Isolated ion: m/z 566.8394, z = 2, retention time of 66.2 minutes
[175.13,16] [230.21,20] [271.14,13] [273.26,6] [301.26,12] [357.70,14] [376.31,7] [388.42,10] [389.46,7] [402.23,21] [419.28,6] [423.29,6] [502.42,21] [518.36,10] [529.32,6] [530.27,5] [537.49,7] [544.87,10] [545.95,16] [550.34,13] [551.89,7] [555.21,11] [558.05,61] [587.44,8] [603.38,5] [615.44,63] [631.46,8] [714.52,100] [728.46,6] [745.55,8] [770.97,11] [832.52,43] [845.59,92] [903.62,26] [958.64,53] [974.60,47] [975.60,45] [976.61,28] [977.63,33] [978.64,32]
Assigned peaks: 175.13 (y1), 271.14 (y2-17), 273.26 (a1), 301.26 (b1), 388.42 (b2), 402.23 (y3-17), 419.28 (y3), 502.42 (b3), 518.36 (y4), 558.05 (precursor-18(2+)), 587.44 (a4), 615.44 (b4), 631.46 (y5), 714.52 (b5), 728.46 (y6-17), 745.55 (y6), 832.52 (y7), 845.59 (b6), 958.64 (b7)
Peptide call: (+229.16)-ASNIVMLR
Estimated probability: 99%
Competing matches: none
Modified residues: a TMT 6/10/11-plex tag on the N-terminus; Elemental formula: C46[13C]4H90N13[15N]O13S; Calculated monoisotopic mass: 1131.6637 Da; Bond coverage: 7 of 7; Source protein: RNA-binding protein 10 (RBM10, P98175); Protein positions: 127-134; Taxon: Homo sapiens; Stretches of unproven order: none

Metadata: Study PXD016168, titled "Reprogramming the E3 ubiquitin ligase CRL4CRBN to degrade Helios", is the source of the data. Origin (species): Homo sapiens. Experimental condition: run type: fraction series; strain: Jurkat; material: cells; health: T-cell acute lymphoblastic leukemia cell line; time: 4 hours; tmt channels: vehicle (DMSO) x3, ALV1 1 µM, ALV2 1 µM; fraction: 10. Proteins were proteolysed with trypsin. For these measurements the instrument was Orbitrap Fusion Lumos and fragmentation was done by CID. Low-resolution MS/MS; allow 0.5 m/z on fragment masses.